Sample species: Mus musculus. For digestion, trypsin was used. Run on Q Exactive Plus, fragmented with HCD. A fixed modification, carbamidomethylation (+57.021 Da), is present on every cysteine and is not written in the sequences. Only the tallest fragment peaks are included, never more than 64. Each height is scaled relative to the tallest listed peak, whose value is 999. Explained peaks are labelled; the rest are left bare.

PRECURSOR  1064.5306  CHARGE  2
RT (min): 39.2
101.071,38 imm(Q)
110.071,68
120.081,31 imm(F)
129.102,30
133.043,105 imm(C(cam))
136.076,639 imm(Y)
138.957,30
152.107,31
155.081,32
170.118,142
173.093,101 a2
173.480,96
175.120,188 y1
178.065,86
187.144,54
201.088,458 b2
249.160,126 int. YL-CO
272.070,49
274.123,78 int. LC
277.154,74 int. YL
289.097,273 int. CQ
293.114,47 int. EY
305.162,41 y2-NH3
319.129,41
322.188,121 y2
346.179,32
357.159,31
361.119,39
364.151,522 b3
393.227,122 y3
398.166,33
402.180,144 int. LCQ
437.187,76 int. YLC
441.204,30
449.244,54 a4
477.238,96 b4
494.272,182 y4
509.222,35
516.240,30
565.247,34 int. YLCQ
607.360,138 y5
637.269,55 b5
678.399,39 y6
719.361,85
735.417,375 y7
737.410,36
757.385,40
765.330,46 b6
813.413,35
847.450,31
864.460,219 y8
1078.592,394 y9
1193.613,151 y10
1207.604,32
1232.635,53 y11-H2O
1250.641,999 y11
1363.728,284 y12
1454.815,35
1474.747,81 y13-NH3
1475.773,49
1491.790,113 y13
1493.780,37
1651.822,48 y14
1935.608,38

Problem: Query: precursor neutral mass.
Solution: Result 2127.047 Da; calc: (m/z − 1.00728) × 2.

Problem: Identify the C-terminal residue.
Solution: It is arginine (R).

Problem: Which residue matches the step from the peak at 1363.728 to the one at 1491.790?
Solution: It works out to 128.062, which fits glutamine (Q) (residue mass 128.059).

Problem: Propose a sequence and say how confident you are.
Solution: AEYLCQIGDK(hib)EGALTAFR [fairly high, 90%]

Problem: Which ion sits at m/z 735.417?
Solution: What appears at m/z 735.417 is y7, namely the last 7 residues (GALTAFR), charge 1+.

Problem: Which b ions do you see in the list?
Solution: b2, b3, b4, b5 and b6.

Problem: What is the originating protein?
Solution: 26S proteasome non-ATPase regulatory subunit 6 (Psmd6, Q99JI4), residues 108 to 125.

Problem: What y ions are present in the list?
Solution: y1, y2, y3, y4, y5, y6, y7, y8, y9, y10, y11, y12, y13 and y14.